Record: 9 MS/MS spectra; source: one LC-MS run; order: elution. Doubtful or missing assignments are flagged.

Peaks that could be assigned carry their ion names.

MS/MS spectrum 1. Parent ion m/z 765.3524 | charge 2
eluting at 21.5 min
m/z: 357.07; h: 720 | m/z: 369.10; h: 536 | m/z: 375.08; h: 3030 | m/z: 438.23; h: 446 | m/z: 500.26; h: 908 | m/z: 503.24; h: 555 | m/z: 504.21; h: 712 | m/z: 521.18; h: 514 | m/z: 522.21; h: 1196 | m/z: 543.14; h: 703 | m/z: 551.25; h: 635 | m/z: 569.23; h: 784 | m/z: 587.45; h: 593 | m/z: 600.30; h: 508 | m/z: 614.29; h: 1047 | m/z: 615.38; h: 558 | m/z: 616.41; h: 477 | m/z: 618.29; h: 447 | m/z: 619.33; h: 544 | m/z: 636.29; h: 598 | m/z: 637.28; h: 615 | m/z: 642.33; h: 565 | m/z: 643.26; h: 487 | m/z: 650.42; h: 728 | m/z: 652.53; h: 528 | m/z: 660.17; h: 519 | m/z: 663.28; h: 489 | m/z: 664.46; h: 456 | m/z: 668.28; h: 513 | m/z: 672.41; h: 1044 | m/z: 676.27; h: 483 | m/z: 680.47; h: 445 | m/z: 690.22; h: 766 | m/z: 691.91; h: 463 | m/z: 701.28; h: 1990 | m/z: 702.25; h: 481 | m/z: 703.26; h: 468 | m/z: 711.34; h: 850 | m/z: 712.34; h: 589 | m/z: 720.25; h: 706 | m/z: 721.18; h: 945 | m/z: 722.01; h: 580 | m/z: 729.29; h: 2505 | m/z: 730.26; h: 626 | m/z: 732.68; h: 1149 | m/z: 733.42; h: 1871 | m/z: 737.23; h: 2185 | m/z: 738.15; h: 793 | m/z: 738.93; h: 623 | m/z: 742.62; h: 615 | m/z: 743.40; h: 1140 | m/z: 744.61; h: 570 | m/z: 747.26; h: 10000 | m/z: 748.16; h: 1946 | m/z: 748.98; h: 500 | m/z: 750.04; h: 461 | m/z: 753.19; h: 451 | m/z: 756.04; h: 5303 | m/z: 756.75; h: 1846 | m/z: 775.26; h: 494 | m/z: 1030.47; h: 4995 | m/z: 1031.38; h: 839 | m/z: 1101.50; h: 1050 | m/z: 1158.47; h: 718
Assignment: no peptide assigned

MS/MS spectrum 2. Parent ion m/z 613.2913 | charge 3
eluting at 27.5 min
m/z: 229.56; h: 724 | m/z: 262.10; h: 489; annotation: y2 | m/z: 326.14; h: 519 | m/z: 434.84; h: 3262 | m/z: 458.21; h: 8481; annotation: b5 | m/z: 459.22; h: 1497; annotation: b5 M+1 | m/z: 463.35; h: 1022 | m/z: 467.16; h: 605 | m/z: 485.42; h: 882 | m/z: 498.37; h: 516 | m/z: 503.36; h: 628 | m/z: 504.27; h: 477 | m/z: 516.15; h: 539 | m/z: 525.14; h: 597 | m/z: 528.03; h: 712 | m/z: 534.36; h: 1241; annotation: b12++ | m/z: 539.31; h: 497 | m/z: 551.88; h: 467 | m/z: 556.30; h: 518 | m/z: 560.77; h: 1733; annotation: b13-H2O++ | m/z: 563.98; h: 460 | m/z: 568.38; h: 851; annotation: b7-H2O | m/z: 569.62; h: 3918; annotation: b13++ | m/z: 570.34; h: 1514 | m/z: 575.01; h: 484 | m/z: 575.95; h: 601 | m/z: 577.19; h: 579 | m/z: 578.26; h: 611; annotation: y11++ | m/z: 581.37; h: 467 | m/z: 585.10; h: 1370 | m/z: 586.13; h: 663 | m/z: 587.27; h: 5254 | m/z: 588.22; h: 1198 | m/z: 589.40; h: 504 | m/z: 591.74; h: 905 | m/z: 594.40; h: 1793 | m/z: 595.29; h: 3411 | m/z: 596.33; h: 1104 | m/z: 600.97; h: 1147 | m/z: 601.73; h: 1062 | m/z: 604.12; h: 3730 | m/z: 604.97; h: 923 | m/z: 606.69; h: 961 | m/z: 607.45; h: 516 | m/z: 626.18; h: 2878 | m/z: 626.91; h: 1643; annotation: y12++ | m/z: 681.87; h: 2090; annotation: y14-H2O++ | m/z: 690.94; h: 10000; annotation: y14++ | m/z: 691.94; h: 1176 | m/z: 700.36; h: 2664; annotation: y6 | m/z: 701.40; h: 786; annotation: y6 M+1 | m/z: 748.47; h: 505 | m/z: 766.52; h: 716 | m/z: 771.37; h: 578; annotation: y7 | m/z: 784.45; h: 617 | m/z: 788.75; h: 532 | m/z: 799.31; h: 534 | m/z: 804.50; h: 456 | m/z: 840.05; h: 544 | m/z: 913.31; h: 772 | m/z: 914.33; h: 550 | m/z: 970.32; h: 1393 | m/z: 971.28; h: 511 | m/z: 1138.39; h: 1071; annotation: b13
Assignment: GDTALGAPSAPEAFYAGSR
Estimated confidence: about even, 50%

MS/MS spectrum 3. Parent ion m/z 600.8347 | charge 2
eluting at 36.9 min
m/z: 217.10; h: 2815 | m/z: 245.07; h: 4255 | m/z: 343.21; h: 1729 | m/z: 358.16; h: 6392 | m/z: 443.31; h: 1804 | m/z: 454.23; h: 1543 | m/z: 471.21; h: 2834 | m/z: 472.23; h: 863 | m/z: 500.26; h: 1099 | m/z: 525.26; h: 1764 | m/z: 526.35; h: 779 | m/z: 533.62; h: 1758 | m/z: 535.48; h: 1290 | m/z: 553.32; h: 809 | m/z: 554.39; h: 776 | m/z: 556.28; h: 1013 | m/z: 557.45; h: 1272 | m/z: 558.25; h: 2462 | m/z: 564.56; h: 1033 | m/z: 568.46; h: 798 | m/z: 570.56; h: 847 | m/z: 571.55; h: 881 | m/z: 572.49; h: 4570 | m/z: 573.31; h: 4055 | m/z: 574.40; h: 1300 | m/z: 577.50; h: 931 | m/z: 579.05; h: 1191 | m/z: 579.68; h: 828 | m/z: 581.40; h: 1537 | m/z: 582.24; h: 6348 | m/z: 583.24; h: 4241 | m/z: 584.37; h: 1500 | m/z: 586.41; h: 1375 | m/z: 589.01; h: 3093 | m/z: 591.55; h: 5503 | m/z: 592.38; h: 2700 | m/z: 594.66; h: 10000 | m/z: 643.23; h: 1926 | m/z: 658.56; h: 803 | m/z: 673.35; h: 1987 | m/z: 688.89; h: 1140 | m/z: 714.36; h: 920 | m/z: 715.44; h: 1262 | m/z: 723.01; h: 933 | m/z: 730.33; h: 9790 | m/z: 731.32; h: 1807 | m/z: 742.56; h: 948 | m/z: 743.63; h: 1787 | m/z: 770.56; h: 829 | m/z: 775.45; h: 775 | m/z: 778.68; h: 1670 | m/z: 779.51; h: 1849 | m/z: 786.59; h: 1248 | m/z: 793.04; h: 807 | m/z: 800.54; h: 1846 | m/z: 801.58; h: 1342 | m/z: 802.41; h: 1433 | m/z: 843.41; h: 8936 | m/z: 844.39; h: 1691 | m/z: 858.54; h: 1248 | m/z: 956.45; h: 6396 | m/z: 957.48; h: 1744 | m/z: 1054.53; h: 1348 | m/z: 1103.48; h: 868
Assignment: unassigned

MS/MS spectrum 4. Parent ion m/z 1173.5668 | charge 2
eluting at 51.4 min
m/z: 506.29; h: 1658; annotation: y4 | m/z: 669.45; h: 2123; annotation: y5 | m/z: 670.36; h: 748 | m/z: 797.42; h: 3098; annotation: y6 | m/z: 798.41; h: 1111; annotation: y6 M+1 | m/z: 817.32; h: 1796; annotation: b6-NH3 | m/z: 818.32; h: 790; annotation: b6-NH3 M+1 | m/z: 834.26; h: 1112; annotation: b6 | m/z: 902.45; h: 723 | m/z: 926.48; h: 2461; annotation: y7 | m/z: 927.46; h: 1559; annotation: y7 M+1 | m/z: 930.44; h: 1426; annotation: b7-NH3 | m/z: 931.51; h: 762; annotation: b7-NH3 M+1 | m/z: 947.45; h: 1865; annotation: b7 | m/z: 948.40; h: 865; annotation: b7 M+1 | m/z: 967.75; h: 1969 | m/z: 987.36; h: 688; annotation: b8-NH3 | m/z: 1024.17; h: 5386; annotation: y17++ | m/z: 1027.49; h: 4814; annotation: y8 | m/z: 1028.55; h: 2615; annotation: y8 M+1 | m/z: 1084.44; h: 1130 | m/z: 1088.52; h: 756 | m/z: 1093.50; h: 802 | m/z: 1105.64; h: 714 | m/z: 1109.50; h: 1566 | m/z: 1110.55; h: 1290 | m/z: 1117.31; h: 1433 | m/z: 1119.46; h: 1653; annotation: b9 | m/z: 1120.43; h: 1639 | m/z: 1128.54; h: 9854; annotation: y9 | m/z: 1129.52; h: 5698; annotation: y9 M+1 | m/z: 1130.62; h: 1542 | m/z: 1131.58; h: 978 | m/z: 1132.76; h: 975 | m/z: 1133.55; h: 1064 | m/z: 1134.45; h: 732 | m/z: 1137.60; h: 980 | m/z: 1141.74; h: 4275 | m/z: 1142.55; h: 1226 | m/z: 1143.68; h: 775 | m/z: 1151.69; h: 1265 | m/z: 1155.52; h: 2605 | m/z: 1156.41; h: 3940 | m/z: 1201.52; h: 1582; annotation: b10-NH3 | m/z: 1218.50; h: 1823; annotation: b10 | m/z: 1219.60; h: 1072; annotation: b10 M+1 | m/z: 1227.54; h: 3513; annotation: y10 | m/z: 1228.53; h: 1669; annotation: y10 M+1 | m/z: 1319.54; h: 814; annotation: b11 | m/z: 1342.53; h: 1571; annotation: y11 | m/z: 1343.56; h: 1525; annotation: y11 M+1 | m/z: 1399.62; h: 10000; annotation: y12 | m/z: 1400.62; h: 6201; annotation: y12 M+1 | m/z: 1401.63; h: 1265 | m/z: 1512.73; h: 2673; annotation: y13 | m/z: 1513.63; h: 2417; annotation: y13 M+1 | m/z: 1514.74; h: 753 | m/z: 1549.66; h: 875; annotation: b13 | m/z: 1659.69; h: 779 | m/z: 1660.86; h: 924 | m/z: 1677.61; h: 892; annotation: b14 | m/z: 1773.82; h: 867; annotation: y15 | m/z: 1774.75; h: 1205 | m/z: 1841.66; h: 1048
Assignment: LWLC[+57.0215]NM[+15.9949]IGDVTTEQYFALR
Estimated confidence: almost certain, 99%
Precursor mass error: +0.3 ppm
Matched intensity: 69%
Bonds covered: 12 of 18

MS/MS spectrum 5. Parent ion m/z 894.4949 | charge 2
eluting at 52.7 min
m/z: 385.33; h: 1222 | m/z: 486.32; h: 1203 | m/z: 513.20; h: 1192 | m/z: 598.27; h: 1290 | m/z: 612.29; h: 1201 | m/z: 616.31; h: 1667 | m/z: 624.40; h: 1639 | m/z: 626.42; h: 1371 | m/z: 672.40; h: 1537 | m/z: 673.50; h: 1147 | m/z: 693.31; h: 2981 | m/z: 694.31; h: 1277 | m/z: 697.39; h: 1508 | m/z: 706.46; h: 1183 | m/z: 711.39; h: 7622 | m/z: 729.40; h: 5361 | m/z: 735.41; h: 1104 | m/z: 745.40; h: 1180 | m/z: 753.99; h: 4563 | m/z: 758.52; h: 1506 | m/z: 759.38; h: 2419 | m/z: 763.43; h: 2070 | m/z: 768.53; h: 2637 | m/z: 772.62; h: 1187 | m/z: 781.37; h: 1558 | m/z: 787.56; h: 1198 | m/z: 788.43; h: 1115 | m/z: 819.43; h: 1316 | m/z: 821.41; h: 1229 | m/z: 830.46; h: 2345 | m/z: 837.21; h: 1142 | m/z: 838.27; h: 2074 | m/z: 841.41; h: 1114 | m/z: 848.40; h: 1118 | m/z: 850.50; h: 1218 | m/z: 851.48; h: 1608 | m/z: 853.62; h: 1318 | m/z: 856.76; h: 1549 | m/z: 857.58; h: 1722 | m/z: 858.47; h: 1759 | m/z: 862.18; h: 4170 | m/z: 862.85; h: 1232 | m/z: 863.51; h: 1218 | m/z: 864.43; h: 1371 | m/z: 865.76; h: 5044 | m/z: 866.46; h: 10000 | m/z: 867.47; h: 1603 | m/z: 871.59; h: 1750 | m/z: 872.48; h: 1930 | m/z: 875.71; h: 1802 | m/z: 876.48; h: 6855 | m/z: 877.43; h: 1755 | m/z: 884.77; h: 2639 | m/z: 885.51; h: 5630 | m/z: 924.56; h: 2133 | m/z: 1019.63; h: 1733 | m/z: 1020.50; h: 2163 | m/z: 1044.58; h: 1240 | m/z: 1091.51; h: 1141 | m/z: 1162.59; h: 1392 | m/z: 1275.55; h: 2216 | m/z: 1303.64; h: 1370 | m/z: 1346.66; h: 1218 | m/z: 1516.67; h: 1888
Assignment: unknown

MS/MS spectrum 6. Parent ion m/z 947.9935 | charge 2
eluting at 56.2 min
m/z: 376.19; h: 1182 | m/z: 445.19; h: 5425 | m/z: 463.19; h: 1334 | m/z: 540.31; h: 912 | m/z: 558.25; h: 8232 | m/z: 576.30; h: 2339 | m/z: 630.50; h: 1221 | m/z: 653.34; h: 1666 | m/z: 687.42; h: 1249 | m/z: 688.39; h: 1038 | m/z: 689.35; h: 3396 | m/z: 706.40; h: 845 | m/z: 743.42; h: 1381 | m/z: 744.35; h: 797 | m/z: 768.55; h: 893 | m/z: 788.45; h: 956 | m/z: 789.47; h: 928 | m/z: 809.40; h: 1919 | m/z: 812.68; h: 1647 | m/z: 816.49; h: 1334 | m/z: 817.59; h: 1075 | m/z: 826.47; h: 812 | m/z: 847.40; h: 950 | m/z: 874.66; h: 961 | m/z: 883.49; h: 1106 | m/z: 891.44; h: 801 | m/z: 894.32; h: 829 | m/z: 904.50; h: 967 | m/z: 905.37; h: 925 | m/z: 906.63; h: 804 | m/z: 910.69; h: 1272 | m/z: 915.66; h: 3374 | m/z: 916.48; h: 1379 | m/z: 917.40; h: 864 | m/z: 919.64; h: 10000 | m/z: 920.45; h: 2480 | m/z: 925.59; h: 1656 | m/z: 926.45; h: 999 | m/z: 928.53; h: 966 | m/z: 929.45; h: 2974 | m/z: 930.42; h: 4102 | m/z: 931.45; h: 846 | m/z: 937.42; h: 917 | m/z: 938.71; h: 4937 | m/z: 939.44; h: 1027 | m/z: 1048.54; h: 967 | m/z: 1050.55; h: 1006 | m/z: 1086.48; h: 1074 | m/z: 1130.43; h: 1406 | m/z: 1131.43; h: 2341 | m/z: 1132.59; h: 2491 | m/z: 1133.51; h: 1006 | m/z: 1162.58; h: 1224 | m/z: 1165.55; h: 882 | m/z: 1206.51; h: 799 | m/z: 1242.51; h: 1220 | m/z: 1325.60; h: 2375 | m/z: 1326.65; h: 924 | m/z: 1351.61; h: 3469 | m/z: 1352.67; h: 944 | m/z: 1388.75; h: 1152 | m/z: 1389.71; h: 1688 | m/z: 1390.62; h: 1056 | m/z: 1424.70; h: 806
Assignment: no peptide assigned

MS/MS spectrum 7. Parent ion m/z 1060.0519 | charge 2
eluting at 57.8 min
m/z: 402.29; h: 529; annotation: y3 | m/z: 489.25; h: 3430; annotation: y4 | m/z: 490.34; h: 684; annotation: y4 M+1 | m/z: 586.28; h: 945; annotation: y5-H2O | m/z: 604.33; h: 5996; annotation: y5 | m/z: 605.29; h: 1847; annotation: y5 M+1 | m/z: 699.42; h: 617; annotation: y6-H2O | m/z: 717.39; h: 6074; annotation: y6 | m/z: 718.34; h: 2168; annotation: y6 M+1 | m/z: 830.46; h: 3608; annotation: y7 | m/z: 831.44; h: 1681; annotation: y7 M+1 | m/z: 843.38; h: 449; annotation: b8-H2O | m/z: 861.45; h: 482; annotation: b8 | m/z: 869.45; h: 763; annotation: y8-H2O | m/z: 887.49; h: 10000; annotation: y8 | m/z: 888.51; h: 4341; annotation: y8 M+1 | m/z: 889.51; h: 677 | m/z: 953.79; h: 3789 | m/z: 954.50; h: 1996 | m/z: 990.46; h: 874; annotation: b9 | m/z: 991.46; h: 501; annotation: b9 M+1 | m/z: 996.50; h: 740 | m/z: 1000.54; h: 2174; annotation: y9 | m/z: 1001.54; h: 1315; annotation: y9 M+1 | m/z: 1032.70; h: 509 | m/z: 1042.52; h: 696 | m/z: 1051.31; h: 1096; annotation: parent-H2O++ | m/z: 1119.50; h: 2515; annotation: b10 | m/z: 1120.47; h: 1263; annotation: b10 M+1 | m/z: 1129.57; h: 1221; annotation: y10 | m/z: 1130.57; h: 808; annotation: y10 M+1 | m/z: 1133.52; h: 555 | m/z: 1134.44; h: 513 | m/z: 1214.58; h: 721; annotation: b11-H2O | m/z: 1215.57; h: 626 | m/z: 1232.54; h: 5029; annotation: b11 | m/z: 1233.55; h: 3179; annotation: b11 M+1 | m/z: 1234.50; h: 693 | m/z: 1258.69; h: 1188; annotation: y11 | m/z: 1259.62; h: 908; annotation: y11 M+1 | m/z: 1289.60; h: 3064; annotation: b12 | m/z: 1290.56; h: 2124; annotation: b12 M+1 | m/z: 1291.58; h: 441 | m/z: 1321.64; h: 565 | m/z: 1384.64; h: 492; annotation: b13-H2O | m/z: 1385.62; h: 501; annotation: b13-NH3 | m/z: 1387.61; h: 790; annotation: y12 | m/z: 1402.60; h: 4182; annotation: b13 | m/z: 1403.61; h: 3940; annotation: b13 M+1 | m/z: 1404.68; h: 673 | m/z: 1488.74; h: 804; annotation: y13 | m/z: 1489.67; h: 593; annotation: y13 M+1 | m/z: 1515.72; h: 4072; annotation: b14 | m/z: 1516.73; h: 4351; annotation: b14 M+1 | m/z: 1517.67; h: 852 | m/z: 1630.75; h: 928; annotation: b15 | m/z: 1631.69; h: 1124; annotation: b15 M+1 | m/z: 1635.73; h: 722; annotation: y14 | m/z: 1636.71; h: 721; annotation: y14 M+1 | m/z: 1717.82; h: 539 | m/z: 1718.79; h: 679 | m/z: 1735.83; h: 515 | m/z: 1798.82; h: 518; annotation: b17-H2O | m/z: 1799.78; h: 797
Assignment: DVAVVFTEEELGLLDSVQR
Estimated confidence: highly likely, 95%
Precursor mass error: +2.3 ppm
Matched intensity: 86%
Bonds covered: 12 of 18

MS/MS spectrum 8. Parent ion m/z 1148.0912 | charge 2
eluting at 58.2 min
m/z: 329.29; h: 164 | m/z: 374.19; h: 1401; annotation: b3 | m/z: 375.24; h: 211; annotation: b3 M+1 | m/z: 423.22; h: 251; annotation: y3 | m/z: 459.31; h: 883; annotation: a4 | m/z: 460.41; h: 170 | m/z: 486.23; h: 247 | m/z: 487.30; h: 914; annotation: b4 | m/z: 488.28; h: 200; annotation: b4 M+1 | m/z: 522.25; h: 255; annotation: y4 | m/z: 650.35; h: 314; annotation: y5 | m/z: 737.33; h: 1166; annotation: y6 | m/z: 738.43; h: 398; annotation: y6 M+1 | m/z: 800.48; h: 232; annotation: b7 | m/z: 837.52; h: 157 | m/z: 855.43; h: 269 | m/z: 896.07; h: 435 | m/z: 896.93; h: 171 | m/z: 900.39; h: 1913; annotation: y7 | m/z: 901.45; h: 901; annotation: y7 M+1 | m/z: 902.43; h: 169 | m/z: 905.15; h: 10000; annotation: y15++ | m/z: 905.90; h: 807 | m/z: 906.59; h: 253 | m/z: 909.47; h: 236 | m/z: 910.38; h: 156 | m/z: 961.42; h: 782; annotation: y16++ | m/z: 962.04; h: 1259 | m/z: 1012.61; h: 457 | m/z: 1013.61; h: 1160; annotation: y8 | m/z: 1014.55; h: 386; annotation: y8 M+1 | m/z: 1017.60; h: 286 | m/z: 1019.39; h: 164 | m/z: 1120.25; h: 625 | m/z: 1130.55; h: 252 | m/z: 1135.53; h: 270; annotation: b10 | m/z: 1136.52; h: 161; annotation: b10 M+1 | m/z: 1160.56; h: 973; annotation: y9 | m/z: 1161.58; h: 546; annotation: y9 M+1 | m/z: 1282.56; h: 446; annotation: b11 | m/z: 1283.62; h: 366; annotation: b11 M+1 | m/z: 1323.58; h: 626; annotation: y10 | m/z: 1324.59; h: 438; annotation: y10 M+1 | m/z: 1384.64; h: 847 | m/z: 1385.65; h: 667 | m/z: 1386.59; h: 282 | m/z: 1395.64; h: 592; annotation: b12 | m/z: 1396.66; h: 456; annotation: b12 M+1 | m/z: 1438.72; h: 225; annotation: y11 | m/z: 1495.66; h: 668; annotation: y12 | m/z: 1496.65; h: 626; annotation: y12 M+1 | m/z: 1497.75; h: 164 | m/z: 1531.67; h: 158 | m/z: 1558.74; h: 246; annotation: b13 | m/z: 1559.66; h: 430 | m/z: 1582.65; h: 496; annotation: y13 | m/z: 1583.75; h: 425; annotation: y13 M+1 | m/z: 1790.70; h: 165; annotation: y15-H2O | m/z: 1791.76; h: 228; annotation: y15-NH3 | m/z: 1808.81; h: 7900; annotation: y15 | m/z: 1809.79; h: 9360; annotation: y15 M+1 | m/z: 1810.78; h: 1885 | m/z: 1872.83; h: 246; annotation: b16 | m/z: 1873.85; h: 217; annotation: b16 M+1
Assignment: FLLIPESGDYFIYSQVTFR
Estimated confidence: almost certain, 99%
Precursor mass error: +2.4 ppm
Matched intensity: 81%
Bonds covered: 13 of 18

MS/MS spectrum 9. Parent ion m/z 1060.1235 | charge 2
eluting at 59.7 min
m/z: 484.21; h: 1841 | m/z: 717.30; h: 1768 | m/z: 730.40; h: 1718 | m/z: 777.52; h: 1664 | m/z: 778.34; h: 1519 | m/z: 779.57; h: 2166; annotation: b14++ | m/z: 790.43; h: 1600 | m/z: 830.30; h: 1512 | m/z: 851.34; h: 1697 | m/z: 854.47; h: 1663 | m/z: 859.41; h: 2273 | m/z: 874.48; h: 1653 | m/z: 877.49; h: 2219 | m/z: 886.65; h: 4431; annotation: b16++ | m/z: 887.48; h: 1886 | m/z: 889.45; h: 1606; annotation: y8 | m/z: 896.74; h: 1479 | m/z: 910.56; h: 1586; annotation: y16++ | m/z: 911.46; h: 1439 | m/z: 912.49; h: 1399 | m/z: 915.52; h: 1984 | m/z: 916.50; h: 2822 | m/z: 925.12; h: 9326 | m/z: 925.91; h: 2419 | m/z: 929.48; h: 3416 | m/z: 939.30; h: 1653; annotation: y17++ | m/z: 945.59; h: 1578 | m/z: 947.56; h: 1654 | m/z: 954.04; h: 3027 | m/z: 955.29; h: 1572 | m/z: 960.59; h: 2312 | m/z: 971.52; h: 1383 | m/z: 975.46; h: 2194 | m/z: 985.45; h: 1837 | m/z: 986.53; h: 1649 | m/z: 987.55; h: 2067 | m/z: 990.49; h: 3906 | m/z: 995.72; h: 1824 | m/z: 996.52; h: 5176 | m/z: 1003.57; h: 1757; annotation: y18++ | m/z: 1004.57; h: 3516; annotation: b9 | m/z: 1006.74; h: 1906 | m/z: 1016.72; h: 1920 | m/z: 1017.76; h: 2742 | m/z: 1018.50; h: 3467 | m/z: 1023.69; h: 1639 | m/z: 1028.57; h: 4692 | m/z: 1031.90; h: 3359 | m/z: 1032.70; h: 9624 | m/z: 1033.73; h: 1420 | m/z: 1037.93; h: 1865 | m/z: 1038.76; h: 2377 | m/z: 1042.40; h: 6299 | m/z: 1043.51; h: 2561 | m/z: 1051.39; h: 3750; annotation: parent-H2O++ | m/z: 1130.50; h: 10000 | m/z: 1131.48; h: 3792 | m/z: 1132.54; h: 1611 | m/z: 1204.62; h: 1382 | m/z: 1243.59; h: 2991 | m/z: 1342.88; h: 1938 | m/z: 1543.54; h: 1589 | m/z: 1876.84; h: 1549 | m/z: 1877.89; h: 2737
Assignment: LEGVEHLLLLLLLTDVNSK
Estimated confidence: highly likely, 90%
Precursor mass error: +1.2 ppm
Matched intensity: 12%
Bonds covered: 7 of 18

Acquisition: Experimental condition: run type: standard; material: synthetic tryptic peptide pool. Fragment spectra were generated by CID and measured on Orbitrap Fusion ETD. Fragment tolerance: 0.5 m/z. The sample consists of synthetic peptides.